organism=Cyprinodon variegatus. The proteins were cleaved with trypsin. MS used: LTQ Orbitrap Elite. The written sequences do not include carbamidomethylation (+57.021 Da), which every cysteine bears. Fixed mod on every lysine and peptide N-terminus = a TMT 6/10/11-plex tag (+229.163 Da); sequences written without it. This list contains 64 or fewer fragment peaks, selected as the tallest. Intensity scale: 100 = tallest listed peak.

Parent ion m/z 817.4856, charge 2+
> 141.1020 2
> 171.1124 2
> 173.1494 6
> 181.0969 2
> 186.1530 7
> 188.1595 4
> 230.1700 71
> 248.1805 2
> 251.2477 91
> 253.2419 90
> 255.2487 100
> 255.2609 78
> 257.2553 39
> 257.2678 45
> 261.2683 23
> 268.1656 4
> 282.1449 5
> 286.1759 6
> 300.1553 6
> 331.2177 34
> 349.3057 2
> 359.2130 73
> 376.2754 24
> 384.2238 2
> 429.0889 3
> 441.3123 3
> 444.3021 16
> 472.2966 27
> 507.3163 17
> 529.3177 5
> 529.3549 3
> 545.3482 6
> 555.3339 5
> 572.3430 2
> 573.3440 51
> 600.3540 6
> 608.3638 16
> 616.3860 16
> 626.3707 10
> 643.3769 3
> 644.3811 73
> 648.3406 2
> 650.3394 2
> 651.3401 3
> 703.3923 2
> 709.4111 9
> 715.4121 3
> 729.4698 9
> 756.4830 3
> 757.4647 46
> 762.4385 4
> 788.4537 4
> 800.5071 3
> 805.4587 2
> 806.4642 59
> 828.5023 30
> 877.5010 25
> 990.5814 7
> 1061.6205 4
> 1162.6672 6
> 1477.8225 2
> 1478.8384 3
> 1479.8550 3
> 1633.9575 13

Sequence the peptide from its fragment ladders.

Precursor record: m/z 817.4856 | charge 2+ | neutral mass 1632.957 Da.

y series | from C-terminus | start H2O + H+ (19.018):
y1 376.2754: +357.2576 = K(+229.16)
y2 507.3163: +131.0409 = M
y3 608.3638: +101.0475 = T
y4 709.4111: +101.0473 = T
y5 806.4642: +97.0531 = P
y6 877.5010: +71.0368 = A
y7 990.5814: +113.0804 = L/I
y8 1061.6205: +71.0391 = A
y9 1162.6672: +101.0467 = T
Final y -> MH+: 471.30 = a gap consistent with E + L/I, after taking off the terminal +229.16

b series, N-terminal end first, starting from the mass of a proton (1.007):
b1 359.2130: +358.2057 = E with the terminal +229.16
b2 472.2966: +113.0836 = L/I
b3 573.3440: +101.0474 = T
b4 644.3811: +71.0371 = A
b5 757.4647: +113.0836 = L/I
b6 828.5023: +71.0376 = A

Calculated mass 1632.953 Da; matched peptide EITALAPTTMK. The ladders do not distinguish L from I.

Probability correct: 0.99
What each peak is: {"230.1700": "tag ion", "268.1656": "ITA-H2O internal", "282.1449": "PTT-H2O internal", "286.1759": "ITA internal", "300.1553": "PTT internal", "331.2177": "a1", "359.2130": "b1", "376.2754": "y1", "444.3021": "a2", "472.2966": "b2", "507.3163": "y2", "545.3482": "a3", "555.3339": "b3-H2O", "573.3440": "b3", "608.3638": "y3", "616.3860": "a4", "626.3707": "b4-H2O", "644.3811": "b4", "709.4111": "y4", "729.4698": "a5", "757.4647": "b5", "788.4537": "y5-H2O", "800.5071": "a6", "806.4642": "y5", "828.5023": "b6", "877.5010": "y6", "990.5814": "y7", "1061.6205": "y8", "1162.6672": "y9", "1633.9575": "precursor"}